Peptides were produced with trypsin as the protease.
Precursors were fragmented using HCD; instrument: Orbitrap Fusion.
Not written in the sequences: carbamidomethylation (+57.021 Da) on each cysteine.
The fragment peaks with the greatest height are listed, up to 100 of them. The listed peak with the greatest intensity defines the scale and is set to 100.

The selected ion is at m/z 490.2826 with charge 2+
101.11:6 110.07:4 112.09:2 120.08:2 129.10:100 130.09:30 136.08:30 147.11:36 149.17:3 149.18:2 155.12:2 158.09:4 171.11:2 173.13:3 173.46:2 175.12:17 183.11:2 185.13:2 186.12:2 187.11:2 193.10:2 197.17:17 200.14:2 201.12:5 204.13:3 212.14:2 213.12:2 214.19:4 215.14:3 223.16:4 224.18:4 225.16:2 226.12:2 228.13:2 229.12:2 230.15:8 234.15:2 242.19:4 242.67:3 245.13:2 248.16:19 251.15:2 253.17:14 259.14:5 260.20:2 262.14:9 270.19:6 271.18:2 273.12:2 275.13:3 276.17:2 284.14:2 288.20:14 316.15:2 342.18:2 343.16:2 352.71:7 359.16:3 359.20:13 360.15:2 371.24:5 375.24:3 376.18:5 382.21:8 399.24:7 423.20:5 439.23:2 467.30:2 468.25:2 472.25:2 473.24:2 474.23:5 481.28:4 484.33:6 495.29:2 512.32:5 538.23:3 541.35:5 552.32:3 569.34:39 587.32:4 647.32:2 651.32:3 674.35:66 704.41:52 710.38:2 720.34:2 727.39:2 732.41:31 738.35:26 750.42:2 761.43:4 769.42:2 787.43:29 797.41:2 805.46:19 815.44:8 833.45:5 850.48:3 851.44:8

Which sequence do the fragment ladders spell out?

Precursor record: m/z 490.2826 | charge 2+ | neutral mass 978.551 Da.

y ions in order from the C-terminus, measured from water plus a proton (19.018):
y1 147.11: +128.09 = K
y2 248.16: +101.05 = T
y4 468.25: +220.09 = a gap that fits G + Y (order open)
y6 710.38: +242.13 = a gap that fits E + L/I, or K + N (order open)
Between the last y ion and the whole peptide (MH+): 269.18 = a gap that fits L/I + R (order open)

The b ions, taken from the N-terminus, build up from a proton (1.007):
b2 270.19: +269.18 = a gap that fits L/I + R (order open)
b3 399.24: +129.05 = E
b4 512.32: +113.08 = L/I
b5 569.34: +57.02 = G
b6 732.41: +163.07 = Y
b7 833.45: +101.04 = T
From the end of the b ladder to the whole peptide (MH+, less water): 128.10 = K

The steps fix <gap 269.18>ELGYTK, where a mass stands for residues that they leave open. L is written for L/I.

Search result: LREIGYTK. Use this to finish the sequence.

LR accounts for the 269.18 gap (calc. 269.185).
Its calculated mass is 978.550 Da, and the precursor gives 978.551.

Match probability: 99%
Peak labels: 147.11: y1; 248.16: y2; 468.25: y4; 710.38: y6; 270.19: b2; 399.24: b3; 512.32: b4; 569.34: b5; 732.41: b6; 833.45: b7; 129.10: y1-H2O; 130.09: y1-NH3; 230.15: y2-H2O; 253.17: b2-NH3; 382.21: b3-NH3; 495.29: b4-NH3; 552.32: b5-NH3; 276.17: b5-H2O 2+; 815.44: b7-H2O; 371.24: a3; 484.33: a4; 541.35: a5; 704.41: a6; 805.46: a7; 481.28: p-H2O 2+; 101.11: immonium K; 112.09: immonium R-NH3; 136.08: immonium Y
Apparently also in the isolation window: KISLDM[Oxidation]TR/2 at m/z 490.26, with 175.12: y1; 242.19: b2; 423.20: y3; 538.23: y4; 651.32: y5; 738.35: y6